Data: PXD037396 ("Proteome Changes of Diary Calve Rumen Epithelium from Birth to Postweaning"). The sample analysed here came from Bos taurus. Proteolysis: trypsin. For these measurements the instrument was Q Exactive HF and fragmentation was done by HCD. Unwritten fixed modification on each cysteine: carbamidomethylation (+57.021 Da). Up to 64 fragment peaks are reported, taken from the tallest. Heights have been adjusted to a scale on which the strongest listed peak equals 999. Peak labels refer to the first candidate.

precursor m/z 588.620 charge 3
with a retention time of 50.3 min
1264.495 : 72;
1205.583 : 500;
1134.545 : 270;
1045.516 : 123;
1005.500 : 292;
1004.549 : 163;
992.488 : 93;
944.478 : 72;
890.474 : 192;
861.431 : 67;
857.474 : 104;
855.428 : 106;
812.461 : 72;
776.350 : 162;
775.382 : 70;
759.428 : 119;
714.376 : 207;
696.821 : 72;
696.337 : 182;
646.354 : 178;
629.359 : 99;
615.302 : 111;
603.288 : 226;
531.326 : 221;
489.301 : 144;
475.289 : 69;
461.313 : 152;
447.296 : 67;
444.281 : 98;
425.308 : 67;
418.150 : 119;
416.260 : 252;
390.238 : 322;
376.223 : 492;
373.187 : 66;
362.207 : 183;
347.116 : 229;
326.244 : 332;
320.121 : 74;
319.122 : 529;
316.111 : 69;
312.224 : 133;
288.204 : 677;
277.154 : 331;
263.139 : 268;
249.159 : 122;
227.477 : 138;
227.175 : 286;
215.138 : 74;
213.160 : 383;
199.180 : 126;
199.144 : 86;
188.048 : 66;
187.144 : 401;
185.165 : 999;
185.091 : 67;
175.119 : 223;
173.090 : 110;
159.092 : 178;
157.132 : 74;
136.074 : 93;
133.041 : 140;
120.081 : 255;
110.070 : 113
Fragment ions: {"175.119": "y1", "288.204": "y2", "531.326": "y4", "646.354": "y5", "759.428": "y6", "890.474": "y7", "1005.500": "y8", "1134.545": "y9", "1205.583": "y10", "603.288": "y10^2+", "696.337": "y11^2+", "776.350": "y12^2+", "213.160": "b2", "373.187": "b3", "185.165": "a2", "133.041": "imm C(cam)", "159.092": "imm W"}
Assignment: VICWAEDMLDKDLR 99%
Calculated monoisotopic mass: 1762.8382 Da
From protein: Methylthioribose-1-phosphate isomerase (MRI1, Q2NL31)
Protein positions: 125-138
Species: Bos taurus
Neutral mass: 1762.838 Da